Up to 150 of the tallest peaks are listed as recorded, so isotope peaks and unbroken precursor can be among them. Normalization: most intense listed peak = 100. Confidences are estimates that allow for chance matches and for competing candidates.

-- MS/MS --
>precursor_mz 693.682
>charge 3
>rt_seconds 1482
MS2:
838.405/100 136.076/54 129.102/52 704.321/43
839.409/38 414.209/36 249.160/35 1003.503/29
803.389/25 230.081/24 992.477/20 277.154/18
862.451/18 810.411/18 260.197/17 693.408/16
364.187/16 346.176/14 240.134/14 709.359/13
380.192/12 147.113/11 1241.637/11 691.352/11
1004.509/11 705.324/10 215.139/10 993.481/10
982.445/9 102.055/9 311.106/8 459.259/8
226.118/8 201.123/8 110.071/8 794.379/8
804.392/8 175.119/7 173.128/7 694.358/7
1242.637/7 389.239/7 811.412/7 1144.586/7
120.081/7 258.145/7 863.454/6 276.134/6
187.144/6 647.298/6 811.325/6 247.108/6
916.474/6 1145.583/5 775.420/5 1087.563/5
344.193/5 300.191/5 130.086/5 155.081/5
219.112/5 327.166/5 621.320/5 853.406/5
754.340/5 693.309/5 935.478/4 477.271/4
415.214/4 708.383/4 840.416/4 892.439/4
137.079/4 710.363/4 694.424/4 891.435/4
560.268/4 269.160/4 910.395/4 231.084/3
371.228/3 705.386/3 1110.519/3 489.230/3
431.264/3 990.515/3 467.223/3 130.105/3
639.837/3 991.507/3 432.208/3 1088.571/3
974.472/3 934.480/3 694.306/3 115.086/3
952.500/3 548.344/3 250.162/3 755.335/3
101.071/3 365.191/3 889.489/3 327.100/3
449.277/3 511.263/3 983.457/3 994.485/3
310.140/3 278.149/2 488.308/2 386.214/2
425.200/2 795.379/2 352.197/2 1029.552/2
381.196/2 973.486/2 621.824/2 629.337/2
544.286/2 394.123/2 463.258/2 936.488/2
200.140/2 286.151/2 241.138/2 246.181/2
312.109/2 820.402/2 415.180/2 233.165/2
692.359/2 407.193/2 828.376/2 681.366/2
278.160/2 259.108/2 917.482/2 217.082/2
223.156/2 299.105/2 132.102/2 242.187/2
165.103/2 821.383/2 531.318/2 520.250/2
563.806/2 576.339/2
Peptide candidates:
- REQPPTEPGPQSASEVEKI (prob. 99%)
Chemical formula: C88H143N25O33
Calculated monoisotopic mass: 2078.0280 Da
Explained intensity: 39%
Bonds covered: 14 of 18
Protein: Opioid growth factor receptor (OGFR, Q9NZT2)
Protein positions: 392-410
Taxon: Homo sapiens
Precursor neutral mass: 2078.024 Da
Stretches of unproven order: R1-E2, P5-T6, A13-E15
Interpreted peaks: 132.10 is y1; 260.20 is y2; 389.24 is y3; 488.31 is y4; 775.42 is y7; 862.45 is y8; 990.52 is y9; 1087.56 is y10; 544.29 is y10++; 1144.59 is y11; 1241.64 is y12; 621.32 is y12++; 286.15 is b2; 414.21 is b3; 511.26 is b4; 709.36 is b6; 838.41 is b7; 992.48 is b9; 974.47 is b18++; 242.19 is y2-H2O; 371.23 is y3-H2O; 973.49 is y9-NH3; 691.35 is b6-H2O; 346.18 is b6-H2O++; 820.40 is b7-H2O; 821.38 is b7-NH3; 386.21 is a3; 681.37 is a6; 810.41 is a7; 380.19 is PGPQ internal; 425.20 is PPTE internal; 467.22 is PGPQS internal; 101.07 is imm(Q); 102.06 is imm(E); 381.20 is PGPQ internal isotope; 415.21 is b3 isotope; 621.82 is y12++ isotope; 692.36 is b6-H2O isotope; 710.36 is b6 isotope; 811.41 is a7 isotope; 839.41 is b7 isotope; 840.42 is b7 2nd isotope; 863.45 is y8 isotope; 993.48 is b9 isotope; 994.49 is b9 2nd isotope; 1088.57 is y10 isotope; 1145.58 is y11 isotope; 1242.64 is y12 isotope

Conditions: The biological material was derived from Homo sapiens. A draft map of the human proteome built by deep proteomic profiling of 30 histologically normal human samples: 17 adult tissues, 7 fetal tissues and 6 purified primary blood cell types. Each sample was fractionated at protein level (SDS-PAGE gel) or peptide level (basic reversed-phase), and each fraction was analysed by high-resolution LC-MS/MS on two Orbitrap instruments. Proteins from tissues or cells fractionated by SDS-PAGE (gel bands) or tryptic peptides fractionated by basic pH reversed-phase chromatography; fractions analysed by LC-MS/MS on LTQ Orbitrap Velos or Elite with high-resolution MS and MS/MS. Recorded for this sample: clinical group: histologically normal; time: adult; material: B cells; extract: basic reversed-phase peptide fractionation; method: basic reversed-phase fractionation, LTQ Orbitrap Velos; fraction: 02. Fragmented by HCD.